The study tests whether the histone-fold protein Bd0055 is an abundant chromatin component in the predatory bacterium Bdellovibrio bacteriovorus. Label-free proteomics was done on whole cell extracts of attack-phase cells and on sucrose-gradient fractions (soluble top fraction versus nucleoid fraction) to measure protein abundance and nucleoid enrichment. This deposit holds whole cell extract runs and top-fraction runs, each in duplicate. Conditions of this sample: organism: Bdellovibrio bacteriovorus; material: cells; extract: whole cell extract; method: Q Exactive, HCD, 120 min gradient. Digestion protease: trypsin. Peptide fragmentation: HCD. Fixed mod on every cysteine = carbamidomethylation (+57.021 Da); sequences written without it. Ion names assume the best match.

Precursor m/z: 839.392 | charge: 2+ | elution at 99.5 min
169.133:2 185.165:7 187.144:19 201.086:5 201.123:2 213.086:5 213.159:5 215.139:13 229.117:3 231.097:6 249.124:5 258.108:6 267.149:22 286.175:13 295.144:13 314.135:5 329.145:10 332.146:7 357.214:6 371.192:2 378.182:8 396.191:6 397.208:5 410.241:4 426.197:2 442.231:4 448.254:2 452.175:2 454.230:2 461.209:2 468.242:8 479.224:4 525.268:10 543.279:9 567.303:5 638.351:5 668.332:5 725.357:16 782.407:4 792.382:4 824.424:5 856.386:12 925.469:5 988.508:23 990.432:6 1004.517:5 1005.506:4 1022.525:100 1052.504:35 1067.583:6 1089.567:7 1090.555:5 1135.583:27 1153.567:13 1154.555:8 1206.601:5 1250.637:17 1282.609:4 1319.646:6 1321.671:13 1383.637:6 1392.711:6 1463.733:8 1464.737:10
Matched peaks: [(856.39, "y7"), (1052.50, "y9 +PV"), (1153.57, "y10 +T"), (1282.61, "y11 +E"), (1383.64, "y12 +T"), (295.14, "b2 +FF"), (396.19, "b3 +T"), (201.12, "y2-NH3"), (448.25, "y4-CH4SO"), (792.38, "y7-CH4SO"), (988.51, "y9-CH4SO"), (1319.65, "y12-CH4SO"), (378.18, "b3-H2O"), (267.15, "a2"), (314.14, "int(TET-H2O)"), (332.15, "int(TET)")]
Best hit: FFTETPVSQEM[Oxidation]FAK (0.90)
PTMs: oxidation on M11
Explained intensity: 28%
Backbone bonds with an ion: 5 of 13
Protein: Uncharacterized protein (B9G79_09395, A0A1Z3N8G7)
Location: 121-134
Species: Bdellovibrio bacteriovorus
Neutral mass: 1676.769 Da